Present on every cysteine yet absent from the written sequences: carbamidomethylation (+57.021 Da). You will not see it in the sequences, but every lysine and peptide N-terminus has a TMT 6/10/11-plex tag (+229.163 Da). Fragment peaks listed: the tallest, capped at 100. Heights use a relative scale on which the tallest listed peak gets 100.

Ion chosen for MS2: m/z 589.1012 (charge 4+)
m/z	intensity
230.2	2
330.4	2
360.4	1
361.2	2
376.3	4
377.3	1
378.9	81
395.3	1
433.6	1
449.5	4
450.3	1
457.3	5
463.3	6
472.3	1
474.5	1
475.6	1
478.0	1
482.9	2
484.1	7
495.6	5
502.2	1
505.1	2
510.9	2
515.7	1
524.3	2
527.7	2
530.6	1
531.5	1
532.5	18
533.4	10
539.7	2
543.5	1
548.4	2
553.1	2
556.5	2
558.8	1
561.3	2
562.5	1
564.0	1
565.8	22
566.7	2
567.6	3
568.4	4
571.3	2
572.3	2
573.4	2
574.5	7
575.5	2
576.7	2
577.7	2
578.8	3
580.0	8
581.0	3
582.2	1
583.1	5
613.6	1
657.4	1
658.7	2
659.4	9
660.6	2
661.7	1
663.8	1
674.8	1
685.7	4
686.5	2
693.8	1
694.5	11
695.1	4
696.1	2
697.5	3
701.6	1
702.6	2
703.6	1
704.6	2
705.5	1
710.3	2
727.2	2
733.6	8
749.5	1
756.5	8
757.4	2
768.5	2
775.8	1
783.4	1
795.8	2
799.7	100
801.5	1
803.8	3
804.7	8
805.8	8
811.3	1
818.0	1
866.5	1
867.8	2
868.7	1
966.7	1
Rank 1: SSTKPAAGGTAPLPPWK
Posterior probability: 0.99
Modifications: only the fixed ones; Chemical formula: C100[13C]12H180N23[15N]3O28; Theoretical neutral mass: 2352.3774 Da; Matched intensity: 48%; Bond coverage: 4 of 16; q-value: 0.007; Observed mass: 2352.376 Da; Order taken from the database: S1-G8, G9-A11, P12-L13, P15-K17
Fragment ions: {"y3+": 659.4, "y3++": 330.4, "y4+": 756.5, "y4++": 378.9, "b8++": 580.0, "b11++": 694.5, "b13++": 799.7, "y3+ M+1": 660.6, "y4+ M+1": 757.4}

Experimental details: Source species: Homo sapiens. enzyme=trypsin. Instrument: Orbitrap Fusion Lumos, CID. Fragment tolerance: 0.5 m/z.